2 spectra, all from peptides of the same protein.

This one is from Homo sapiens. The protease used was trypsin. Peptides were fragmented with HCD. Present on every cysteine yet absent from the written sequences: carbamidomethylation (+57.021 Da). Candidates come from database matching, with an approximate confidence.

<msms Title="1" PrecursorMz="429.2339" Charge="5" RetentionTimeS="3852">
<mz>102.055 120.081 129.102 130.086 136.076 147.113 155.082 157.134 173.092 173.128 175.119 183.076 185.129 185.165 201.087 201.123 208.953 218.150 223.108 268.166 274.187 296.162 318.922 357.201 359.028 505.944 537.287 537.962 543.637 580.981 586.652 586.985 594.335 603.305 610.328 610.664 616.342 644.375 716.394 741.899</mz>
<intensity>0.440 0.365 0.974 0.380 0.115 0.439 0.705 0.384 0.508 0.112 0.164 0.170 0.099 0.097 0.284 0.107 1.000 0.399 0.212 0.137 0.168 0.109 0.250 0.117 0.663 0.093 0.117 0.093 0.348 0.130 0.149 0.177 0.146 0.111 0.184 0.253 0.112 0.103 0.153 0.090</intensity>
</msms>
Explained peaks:
m/z 147.113: y1 +K
m/z 218.150: y2 +A
m/z 603.305: y5 +QQE
m/z 716.394: y6 +L
m/z 505.944: y12^3
m/z 543.637: y13^3 +L
m/z 586.652: y14^3 +E
m/z 610.328: y15^3 +A
m/z 201.087: b2 +EA
m/z 129.102: y1-H2O
m/z 130.086: y1-NH3
m/z 201.123: y2-NH3
m/z 183.076: b2-H2O
m/z 296.162: b3-H2O
m/z 102.055: a1
m/z 173.092: a2
m/z 586.985: y14^3 iso1
m/z 610.664: y15^3 iso1
Candidate peptides:
* EAIAELEREKEKLQQEAK (almost certain, 99%)

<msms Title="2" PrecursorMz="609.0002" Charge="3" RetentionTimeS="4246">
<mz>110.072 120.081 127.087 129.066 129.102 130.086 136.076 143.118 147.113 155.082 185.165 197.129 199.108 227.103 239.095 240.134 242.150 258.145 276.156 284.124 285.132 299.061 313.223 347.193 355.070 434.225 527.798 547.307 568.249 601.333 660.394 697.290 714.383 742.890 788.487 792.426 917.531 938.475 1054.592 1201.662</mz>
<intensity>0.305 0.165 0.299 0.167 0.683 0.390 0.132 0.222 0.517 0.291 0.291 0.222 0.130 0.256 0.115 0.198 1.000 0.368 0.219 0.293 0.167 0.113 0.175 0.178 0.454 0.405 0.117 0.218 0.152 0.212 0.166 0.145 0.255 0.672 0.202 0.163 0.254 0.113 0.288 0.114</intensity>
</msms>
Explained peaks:
m/z 147.113: y1 +K
m/z 276.156: y2 +E
m/z 347.193: y3 +A
m/z 434.225: y4 +S
m/z 547.307: y5 +L
m/z 660.394: y6 +L
m/z 788.487: y7 +K
m/z 917.531: y8 +E
m/z 1054.592: y9 +H
m/z 527.798: y9^2
m/z 1201.662: y10 +F
m/z 601.333: y10^2
m/z 714.383: y12^2 +PE
m/z 742.890: y13^2 +G
m/z 792.426: y14^2 +V
m/z 129.066: b2 +AG
m/z 242.150: b3 +L
m/z 129.102: y1-H2O
m/z 130.086: y1-NH3
m/z 258.145: y2-H2O
m/z 127.087: int. GP-CO
m/z 155.082: int. GP
m/z 199.108: int. PE-CO
m/z 227.103: int. PE
m/z 284.124: int. GPE
m/z 110.072: imm. H
m/z 120.081: imm. F
Candidate peptides:
* AGLVGPEFHEKLLSAEK (almost certain, 99%)

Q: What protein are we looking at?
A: Plectin (PLEC, Q15149).